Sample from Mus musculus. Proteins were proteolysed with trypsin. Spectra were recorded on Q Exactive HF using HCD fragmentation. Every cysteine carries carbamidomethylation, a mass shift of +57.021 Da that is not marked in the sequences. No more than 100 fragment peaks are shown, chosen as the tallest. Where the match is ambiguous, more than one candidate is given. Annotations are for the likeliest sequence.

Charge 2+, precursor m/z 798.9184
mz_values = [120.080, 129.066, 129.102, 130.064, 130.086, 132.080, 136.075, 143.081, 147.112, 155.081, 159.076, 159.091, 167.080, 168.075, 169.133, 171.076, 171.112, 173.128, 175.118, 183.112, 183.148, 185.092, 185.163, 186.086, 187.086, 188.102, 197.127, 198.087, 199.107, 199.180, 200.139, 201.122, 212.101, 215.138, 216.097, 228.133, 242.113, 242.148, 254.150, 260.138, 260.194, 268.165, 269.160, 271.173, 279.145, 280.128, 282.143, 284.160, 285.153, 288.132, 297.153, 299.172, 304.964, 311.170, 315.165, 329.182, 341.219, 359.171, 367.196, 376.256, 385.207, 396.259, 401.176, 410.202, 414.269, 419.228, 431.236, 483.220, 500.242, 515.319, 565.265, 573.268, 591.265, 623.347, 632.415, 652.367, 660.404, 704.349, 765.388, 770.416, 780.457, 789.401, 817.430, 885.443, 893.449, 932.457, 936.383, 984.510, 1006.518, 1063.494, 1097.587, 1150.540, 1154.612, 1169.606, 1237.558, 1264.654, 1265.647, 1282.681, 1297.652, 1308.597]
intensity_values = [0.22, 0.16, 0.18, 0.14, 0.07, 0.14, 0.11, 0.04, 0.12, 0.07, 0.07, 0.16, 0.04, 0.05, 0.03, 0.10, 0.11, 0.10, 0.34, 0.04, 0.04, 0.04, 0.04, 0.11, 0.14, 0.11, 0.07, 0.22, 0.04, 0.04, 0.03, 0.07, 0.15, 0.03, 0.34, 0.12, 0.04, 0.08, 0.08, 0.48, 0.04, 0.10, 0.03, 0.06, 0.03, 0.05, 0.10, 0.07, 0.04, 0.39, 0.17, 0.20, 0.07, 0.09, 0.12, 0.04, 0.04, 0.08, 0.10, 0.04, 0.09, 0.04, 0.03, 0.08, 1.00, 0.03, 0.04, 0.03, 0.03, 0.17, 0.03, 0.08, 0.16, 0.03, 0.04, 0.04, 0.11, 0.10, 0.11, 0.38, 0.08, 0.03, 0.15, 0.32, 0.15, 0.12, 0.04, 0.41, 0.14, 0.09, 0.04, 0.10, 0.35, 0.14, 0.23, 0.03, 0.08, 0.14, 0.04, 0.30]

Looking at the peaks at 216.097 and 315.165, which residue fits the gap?
Gap: 99.068 | Match: valine (V) | Residue mass: 99.068

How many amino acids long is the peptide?
It contains 14 residues.

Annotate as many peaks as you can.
{"y1 +R": 175.118, "y5": 623.347, "y6 +F": 770.416, "y7 +N[+0.9840]": 885.443, "y8 +V": 984.510, "y9 +I": 1097.587, "y10 +G": 1154.612, "y11 +Q": 1282.681, "b2 +NT": 216.097, "b3 +V": 315.165, "b5 +QG": 500.242, "y2-NH3": 271.173, "y11-H2O": 1264.654, "y11-NH3": 1265.647, "b2-H2O": 198.087, "b3-H2O": 297.153, "b5-NH3": 483.220, "a2": 188.102, "internal-VQG": 285.153, "internal-QGI": 299.172, "internal-TVQ-H2O": 311.170, "internal-TVQ": 329.182, "internal-GIVN[+0.9840]": 385.207, "imm. F": 120.080, "imm. Y": 136.075}

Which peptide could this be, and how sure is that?
  NTVQGIVN[+0.9840]FYTALR [99%]